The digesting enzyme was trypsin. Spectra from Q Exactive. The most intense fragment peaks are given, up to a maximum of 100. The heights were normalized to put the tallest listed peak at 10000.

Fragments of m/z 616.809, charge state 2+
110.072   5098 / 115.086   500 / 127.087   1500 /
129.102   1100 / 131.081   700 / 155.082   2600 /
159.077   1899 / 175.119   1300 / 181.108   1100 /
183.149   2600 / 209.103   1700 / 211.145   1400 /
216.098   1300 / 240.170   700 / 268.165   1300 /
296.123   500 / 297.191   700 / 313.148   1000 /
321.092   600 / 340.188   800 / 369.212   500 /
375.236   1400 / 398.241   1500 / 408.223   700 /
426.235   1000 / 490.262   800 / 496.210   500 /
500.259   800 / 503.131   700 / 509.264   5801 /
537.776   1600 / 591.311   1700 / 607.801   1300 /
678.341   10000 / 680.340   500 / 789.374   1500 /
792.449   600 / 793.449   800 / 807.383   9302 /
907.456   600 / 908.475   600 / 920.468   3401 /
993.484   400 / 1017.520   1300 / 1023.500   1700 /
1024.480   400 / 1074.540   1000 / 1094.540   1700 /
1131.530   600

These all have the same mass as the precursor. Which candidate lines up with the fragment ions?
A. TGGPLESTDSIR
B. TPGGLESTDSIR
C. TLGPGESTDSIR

It is A, TGGPLESTDSIR. Matching b and y ions: 15 for A, 9 for B and 8 for C.

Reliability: 99%
Fragment assignments:
- 127.087: internal GP-CO
- 131.081: a2+
- 155.082: internal GP
- 159.077: b2+
- 175.119: y1+
- 183.149: internal PL-CO
- 211.145: internal PL
- 216.098: b3+
- 268.165: internal GPL
- 313.148: b4+
- 340.188: internal PLE
- 375.236: y3+
- 398.241: a5+
- 408.223: b5-H2O+
- 426.235: b5+
- 490.262: y4+
- 500.259: y9-H2O++
- 509.264: y9++
- 537.776: y10++
- 591.311: y5+
- 607.801: precursor-H2O++
- 678.341: y6+
- 789.374: y7-H2O+
- 807.383: y7+
- 920.468: y8+
- 1017.520: y9+
- 1074.540: y10+